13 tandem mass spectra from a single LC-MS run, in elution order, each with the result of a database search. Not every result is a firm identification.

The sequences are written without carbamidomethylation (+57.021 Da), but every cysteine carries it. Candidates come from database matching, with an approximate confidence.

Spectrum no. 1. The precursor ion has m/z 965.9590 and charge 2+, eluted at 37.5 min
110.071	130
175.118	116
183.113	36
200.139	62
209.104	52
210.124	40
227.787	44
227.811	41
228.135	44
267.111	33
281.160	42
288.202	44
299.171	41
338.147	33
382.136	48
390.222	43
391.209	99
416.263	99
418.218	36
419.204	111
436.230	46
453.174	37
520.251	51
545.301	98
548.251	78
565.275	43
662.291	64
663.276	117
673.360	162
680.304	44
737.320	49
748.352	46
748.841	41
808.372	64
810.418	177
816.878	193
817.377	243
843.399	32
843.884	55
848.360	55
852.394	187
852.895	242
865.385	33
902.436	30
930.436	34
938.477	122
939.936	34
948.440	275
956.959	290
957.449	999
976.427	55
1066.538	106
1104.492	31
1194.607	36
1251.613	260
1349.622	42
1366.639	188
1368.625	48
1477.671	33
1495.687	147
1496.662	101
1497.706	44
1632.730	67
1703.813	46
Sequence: QVAHEDGQQQHQEQLR
Confidence: 99%
Other possibilities: -
Fragment assignments:
- immonium H, 110.071
- y1, 175.118
- a2, 200.139
- int(AH), 209.104
- b2-H2O, 210.124
- b2, 228.135
- int(HE), 267.111
- b3-H2O, 281.160
- y2, 288.202
- b3, 299.171
- int(AHE), 338.147
- int(HED), 382.136
- y3, 416.263
- b4-H2O, 418.218
- b4-NH3, 419.204
- b4, 436.230
- int(AHED), 453.174
- y4, 545.301
- b5-NH3, 548.251
- b5, 565.275
- b6-H2O, 662.291
- b6-NH3, 663.276
- y5, 673.360
- b6, 680.304
- b7, 737.320
- y12 2+, 748.352
- y13-NH3 2+, 808.372
- y6, 810.418
- y13 2+, 816.878
- y13 2+ 13C, 817.377
- y14-H2O 2+, 843.399
- y14-NH3 2+, 843.884
- b8-NH3, 848.360
- y14 2+, 852.394
- y14 2+ 13C, 852.895
- b8, 865.385
- y7, 938.477
- precursor-H2O 2+, 956.959
- precursor-NH3 2+, 957.449
- b9-NH3, 976.427
- y8, 1066.538
- b10-NH3, 1104.492
- y9, 1194.607
- y10, 1251.613
- y11-NH3, 1349.622
- y11, 1366.639
- b12-H2O, 1368.625
- y12-H2O, 1477.671
- y12, 1495.687
- y13, 1632.730
- y14, 1703.813

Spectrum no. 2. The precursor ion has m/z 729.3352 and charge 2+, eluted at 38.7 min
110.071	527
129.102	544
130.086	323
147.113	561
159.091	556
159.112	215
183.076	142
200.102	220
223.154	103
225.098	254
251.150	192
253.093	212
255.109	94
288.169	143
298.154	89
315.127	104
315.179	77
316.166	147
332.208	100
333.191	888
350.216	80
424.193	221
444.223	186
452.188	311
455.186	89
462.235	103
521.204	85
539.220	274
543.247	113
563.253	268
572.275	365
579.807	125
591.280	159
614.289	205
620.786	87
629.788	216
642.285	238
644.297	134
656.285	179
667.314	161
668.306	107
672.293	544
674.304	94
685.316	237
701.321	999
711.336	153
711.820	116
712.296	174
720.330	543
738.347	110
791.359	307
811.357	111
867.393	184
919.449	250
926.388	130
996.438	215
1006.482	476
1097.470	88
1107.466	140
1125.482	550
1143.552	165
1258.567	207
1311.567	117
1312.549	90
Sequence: AQDHSKAEEEWK
Confidence: 99%
Other possibilities: -
Fragment assignments:
- immonium H, 110.071
- y1-H2O, 129.102
- y1-NH3, 130.086
- y1, 147.113
- immonium W, 159.091
- b2-NH3, 183.076
- b2, 200.102
- int(HS), 225.098
- int(DH), 253.093
- b3, 315.127
- y2-H2O, 315.179
- y2-NH3, 316.166
- y2, 333.191
- a4, 424.193
- y3-H2O, 444.223
- b4, 452.188
- y3, 462.235
- b5-H2O, 521.204
- b5, 539.220
- y9 2+, 572.275
- y4, 591.280
- y10-H2O 2+, 620.786
- y10 2+, 629.788
- b11 2+, 656.285
- b6, 667.314
- b7, 738.347
- y6, 791.359
- b8, 867.393
- y7, 919.449
- b9, 996.438
- y8, 1006.482
- b10-H2O, 1107.466
- b10, 1125.482
- y9, 1143.552
- y10, 1258.567
- b11, 1311.567

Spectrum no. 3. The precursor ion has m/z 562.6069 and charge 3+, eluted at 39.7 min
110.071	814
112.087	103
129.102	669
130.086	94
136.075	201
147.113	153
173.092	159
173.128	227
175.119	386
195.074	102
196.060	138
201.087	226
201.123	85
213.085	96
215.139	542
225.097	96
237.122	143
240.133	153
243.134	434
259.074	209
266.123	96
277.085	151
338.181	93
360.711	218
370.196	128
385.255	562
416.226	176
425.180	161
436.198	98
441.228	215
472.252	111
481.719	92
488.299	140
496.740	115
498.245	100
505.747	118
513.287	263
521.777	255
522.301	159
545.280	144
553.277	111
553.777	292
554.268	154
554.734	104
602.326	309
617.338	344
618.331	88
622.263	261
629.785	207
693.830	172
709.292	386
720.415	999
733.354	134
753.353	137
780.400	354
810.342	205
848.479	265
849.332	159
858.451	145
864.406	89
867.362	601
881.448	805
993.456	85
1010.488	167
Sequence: AEVKEDSTSHGEIAGR
Confidence: 90%
Other possibilities: -
Fragment assignments:
- immonium H, 110.071
- immonium R-NH3, 112.087
- a2, 173.092
- y1, 175.119
- b2, 201.087
- y7 2+, 370.196
- y6, 602.326
- y12 2+, 629.785
- y13 2+, 693.830

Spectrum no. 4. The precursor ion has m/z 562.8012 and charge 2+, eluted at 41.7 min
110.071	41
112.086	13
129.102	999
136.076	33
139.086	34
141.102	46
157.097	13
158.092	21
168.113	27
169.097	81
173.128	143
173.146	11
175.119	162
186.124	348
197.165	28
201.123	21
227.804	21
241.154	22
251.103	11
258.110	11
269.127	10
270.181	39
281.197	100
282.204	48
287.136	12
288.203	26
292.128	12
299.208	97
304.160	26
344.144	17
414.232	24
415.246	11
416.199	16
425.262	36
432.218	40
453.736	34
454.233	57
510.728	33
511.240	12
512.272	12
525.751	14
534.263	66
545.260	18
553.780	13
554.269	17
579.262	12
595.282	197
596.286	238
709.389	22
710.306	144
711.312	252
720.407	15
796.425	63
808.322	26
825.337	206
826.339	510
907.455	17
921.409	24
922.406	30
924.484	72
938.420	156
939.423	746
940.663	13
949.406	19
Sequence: TVQSFHHLR
Confidence: 90%
Other possibilities: -
Fragment assignments:
- immonium H, 110.071
- immonium R-NH3, 112.086
- y1-NH3, 158.092
- a2, 173.128
- y1, 175.119
- b2, 201.123
- y2, 288.203
- y3, 425.262
- y7-H2O 2+, 453.736
- y7-NH3 2+, 454.233
- y5, 709.389
- y6, 796.425
- y7-NH3, 907.455
- y7, 924.484
Another precursor seems to contribute: GKLDDYQER (2+, m/z 562.27): b2 186.124, b3 299.208, y2 304.160, b4 414.232, y3 432.218, y4 595.282, y5 710.306, y6 825.337, y7 938.420

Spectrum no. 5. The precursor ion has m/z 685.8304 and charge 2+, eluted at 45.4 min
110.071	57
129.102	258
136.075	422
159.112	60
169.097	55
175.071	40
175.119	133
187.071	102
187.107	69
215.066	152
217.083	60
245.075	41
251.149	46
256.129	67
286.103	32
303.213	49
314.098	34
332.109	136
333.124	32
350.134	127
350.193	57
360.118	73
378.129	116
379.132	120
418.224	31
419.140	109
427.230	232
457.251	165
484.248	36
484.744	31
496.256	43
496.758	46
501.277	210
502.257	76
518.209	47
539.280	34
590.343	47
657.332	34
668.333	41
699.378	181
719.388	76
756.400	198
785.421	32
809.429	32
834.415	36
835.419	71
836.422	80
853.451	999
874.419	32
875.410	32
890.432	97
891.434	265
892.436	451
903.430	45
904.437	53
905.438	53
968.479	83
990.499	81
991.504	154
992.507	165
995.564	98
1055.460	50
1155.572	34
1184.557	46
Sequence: VSSEDPGPTPQTR
Confidence: 99%
Other possibilities: -
Fragment assignments:
- a2, 159.112
- b2-H2O, 169.097
- y1, 175.119
- b2, 187.107
- b3-H2O, 256.129
- int(SED-H2O), 314.098
- int(SED), 332.109
- y6 2+, 350.193
- y8-H2O 2+, 418.224
- int(SSED), 419.140
- y8 2+, 427.230
- y4-NH3, 484.248
- y9 2+, 484.744
- y4, 501.277
- b5, 518.209
- y6, 699.378
- y7, 756.400
- y8-NH3, 836.422
- y8, 853.451
- y9, 968.479
- y11, 1184.557

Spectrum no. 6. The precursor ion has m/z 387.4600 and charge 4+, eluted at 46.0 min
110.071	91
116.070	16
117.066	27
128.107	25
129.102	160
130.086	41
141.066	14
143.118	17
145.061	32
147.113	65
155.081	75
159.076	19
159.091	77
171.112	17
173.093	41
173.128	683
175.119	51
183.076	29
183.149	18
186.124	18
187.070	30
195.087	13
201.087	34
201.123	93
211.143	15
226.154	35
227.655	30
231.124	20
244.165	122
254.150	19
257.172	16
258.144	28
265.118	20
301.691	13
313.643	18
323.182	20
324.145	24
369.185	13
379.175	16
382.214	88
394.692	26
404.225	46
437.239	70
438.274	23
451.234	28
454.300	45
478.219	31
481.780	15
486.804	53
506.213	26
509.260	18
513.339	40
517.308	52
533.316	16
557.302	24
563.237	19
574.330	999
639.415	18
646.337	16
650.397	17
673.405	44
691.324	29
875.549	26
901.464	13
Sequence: SGEAETPPKHPGVLK
Confidence: 90%
Other possibilities: -
Fragment assignments:
- immonium H, 110.071
- a2, 117.066
- y1-H2O, 129.102
- y1-NH3, 130.086
- b2, 145.061
- y1, 147.113
- y5 2+, 257.172
- y8 2+, 438.274
- y9 2+, 486.804
- y5, 513.339
- y6, 650.397
- y8, 875.549

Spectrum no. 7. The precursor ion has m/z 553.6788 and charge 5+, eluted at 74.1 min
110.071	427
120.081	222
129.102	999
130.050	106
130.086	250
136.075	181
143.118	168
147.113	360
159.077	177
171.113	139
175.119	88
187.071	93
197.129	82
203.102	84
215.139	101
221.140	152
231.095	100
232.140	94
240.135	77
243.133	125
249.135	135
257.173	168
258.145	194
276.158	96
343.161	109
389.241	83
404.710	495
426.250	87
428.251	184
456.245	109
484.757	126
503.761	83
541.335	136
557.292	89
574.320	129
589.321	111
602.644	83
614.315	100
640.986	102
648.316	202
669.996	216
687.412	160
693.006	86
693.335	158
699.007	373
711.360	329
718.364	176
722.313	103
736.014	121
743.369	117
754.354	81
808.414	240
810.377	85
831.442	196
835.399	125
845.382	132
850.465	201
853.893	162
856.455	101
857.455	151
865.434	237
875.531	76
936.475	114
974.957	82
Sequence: LKGELESSDQVREHTSHLEAELEK
Confidence: 99%
Other possibilities: -
Fragment assignments:
- immonium H, 110.071
- y1-H2O, 129.102
- y1-NH3, 130.086
- y1, 147.113
- y2-H2O, 258.145
- y2, 276.158
- int(DQV), 343.161
- y3, 389.241
- b4, 428.251
- y8 2+, 484.757
- b5, 541.335
- y5, 589.321
- y15 3+, 602.644
- y16 3+, 640.986
- y17 3+, 669.996
- y18 3+, 699.007
- y6, 718.364
- y7, 831.442
Another precursor seems to contribute: GLAGPPGMPGPR (2+, m/z 553.79): b2 171.113, y1 175.119, y4 426.250, y7 711.360, y8 808.414, y9 865.434, y10 936.475

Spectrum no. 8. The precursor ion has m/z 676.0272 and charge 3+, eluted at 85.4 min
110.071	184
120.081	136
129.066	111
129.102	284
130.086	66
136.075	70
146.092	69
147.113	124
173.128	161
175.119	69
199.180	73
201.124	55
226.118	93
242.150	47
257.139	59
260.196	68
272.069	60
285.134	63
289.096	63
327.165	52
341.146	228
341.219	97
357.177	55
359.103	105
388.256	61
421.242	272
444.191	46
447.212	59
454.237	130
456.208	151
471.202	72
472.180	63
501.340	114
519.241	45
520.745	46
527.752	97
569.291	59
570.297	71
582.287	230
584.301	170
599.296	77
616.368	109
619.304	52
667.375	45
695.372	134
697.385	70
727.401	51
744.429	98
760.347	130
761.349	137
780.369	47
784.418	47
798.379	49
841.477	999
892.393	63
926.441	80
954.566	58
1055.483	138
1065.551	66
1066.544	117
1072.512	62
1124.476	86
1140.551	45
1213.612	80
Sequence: QCSLKPTQEIPQDLQIK
Confidence: 99%
Other possibilities: -
Fragment assignments:
- y1-H2O, 129.102
- y1-NH3, 130.086
- y1, 147.113
- int(SL-CO), 173.128
- int(SL), 201.124
- int(PQ), 226.118
- int(LQ), 242.150
- y2, 260.196
- b2-NH3, 272.069
- b2, 289.096
- int(PTQ), 327.165
- int(PQD), 341.146
- int(QDL), 357.177
- b3-NH3, 359.103
- y3, 388.256
- y7 2+, 421.242
- int(PTQE), 456.208
- b4-H2O, 471.202
- b4-NH3, 472.180
- y4, 501.340
- b9-H2O 2+, 527.752
- int(PTQEI), 569.291
- int(PQDLQ), 582.287
- b10-H2O 2+, 584.301
- b5-H2O, 599.296
- y5, 616.368
- int(PQDLQI), 695.372
- y6-NH3, 727.401
- y6, 744.429
- b7-NH3, 798.379
- y7, 841.477
- b8-NH3, 926.441
- y8, 954.566
- b9-NH3, 1055.483
- b9, 1072.512

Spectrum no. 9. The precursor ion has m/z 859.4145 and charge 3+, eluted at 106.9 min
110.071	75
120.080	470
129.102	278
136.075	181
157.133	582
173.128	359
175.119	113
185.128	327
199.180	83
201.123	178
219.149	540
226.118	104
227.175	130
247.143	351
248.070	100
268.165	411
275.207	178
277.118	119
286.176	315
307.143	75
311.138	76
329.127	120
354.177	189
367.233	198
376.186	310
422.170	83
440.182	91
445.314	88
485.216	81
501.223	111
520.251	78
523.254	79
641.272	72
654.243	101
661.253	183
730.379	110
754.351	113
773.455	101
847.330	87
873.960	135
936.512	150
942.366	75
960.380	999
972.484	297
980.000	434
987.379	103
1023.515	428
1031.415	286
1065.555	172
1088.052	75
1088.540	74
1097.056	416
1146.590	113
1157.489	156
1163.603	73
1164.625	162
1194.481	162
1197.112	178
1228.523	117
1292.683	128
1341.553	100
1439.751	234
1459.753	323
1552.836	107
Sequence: CSVNATPQQMPQAEKEVENFLR
Confidence: 60%
Other possibilities: -
Fragment assignments:
- immonium F, 120.080
- y1, 175.119
- b2, 248.070
- b3-H2O, 329.127
- y12 2+, 730.379
- y16 2+, 972.484
- y9, 1163.603
- y12, 1459.753
Another precursor seems to contribute: AITVFSPDGHLFQVEYAQEAVKK (3+, m/z 859.78): b2 185.128, y2 275.207, b3 286.176, y4 445.314, y7 773.455, y8 936.512, y9 1065.555, y10 1164.625, y11 1292.683, y12 1439.751, y13 1552.836

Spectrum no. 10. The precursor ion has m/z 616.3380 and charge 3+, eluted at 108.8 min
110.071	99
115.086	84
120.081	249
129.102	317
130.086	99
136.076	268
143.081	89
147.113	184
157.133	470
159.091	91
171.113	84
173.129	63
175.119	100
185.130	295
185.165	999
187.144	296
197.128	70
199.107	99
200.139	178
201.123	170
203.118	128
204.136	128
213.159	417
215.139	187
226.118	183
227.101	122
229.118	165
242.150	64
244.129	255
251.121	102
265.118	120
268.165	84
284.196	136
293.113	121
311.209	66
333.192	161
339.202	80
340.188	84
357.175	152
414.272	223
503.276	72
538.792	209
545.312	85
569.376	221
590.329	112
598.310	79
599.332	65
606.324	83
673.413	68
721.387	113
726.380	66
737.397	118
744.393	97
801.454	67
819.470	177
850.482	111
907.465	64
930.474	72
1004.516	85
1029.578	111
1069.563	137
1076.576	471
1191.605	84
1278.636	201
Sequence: IVAATLSDPELFKEWK
Confidence: 99%
Other possibilities: -
Fragment assignments:
- immonium F, 120.081
- y1-H2O, 129.102
- y1-NH3, 130.086
- y1, 147.113
- immonium W, 159.091
- a2, 185.165
- b2, 213.159
- int(AAT-H2O), 226.118
- int(VAA), 242.150
- int(AAT), 244.129
- b3, 284.196
- y2, 333.192
- int(PEL), 340.188
- y8 2+, 538.792
- y4, 590.329
- y5, 737.397
- int(PELFKE), 744.393
- y6, 850.482
- y8, 1076.576
- y9, 1191.605
- y10, 1278.636

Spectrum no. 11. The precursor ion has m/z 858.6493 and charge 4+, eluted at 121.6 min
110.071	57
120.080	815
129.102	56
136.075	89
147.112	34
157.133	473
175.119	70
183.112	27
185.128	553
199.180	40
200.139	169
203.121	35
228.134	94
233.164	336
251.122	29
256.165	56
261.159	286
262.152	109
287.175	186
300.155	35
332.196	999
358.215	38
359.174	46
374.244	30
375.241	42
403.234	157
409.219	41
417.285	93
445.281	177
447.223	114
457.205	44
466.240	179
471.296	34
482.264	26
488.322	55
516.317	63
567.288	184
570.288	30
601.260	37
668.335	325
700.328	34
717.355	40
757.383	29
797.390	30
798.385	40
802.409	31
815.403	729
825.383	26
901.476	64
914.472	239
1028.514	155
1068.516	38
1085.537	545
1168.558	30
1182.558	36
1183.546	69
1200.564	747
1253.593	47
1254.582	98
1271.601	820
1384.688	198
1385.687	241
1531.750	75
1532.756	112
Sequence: NIMVYNCTTGSTNPFHWGEVEYHVISTFK
Confidence: 60%
Other possibilities: -
Fragment assignments:
- immonium H, 110.071
- immonium F, 120.080
- y1-H2O, 129.102
- immonium Y, 136.075
- y1, 147.112
- a2, 200.139
- b2, 228.134
- b3, 359.174
- y4, 482.264

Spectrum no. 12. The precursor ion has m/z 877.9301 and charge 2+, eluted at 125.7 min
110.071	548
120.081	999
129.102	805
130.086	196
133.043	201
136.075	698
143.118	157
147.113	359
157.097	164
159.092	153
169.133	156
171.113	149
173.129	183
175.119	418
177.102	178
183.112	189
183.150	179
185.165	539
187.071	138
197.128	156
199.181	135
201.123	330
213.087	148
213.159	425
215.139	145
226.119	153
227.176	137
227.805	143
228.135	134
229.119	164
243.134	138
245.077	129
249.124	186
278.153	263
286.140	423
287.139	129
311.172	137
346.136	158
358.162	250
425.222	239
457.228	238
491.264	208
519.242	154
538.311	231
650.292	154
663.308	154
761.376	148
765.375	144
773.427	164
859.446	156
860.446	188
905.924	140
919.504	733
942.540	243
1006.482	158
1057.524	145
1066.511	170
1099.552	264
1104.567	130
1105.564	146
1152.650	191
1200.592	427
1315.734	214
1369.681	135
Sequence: EFSAQCIPAFLGWTK
Confidence: 60%
Other possibilities: -
Fragment assignments:
- immonium F, 120.081
- y1-H2O, 129.102
- y1-NH3, 130.086
- immonium C(cam), 133.043
- y1, 147.113
- immonium W, 159.092
- a2, 249.124
- b3-H2O, 346.136
- y4, 491.264
- y8, 919.504
Another precursor seems to contribute: VLEDVTGEEFVLFMK (2+, m/z 878.45): b2 213.159, y2 278.153, y3 425.222, b4 457.228, y9 1099.552, y10 1200.592

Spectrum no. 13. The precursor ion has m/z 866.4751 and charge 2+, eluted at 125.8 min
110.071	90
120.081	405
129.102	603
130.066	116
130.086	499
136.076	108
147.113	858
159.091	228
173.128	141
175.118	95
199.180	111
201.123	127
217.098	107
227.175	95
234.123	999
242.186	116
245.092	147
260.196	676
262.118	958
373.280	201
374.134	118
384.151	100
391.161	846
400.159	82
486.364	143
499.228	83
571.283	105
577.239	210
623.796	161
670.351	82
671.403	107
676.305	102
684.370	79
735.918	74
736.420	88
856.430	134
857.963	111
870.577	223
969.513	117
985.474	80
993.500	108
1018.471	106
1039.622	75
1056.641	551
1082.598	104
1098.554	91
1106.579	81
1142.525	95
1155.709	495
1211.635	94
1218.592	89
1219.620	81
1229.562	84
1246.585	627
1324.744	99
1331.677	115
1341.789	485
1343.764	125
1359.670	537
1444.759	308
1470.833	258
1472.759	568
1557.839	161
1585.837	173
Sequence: NFEWVADRVELLLK
Confidence: 99%
Other possibilities: -
Fragment assignments:
- immonium F, 120.081
- y1-H2O, 129.102
- y1-NH3, 130.086
- y1, 147.113
- immonium W, 159.091
- int(LL-CO), 199.180
- int(LL), 227.175
- a2, 234.123
- y2-H2O, 242.186
- b2-NH3, 245.092
- y2, 260.196
- b2, 262.118
- y3, 373.280
- b3-NH3, 374.134
- b3, 391.161
- y4, 486.364
- b4, 577.239
- b10 2+, 623.796
- y11 2+, 671.403
- b5, 676.305
- y12 2+, 735.918
- y12 2+ 13C, 736.420
- precursor-NH3 2+, 857.963
- y7, 870.577
- b8, 1018.471
- y9-NH3, 1039.622
- y9, 1056.641
- y10, 1155.709
- a10, 1218.592
- b10-NH3, 1229.562
- b10, 1246.585
- a11, 1331.677
- y11, 1341.789
- b11, 1359.670
- a12, 1444.759
- y12, 1470.833
- b12, 1472.759
- a13, 1557.839
- b13, 1585.837
Another precursor seems to contribute: FDHVPLATPNGDILIQDLSFEVR (3+, m/z 866.12): y1 175.118, b3 400.159, b4 499.228, y8 993.500, y9 1106.579

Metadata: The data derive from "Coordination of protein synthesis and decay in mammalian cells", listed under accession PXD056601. The sample was obtained from Mus musculus. Peptides were generated by digestion with trypsin. The instrument was Orbitrap Exploris 480, and the fragmentation method was HCD.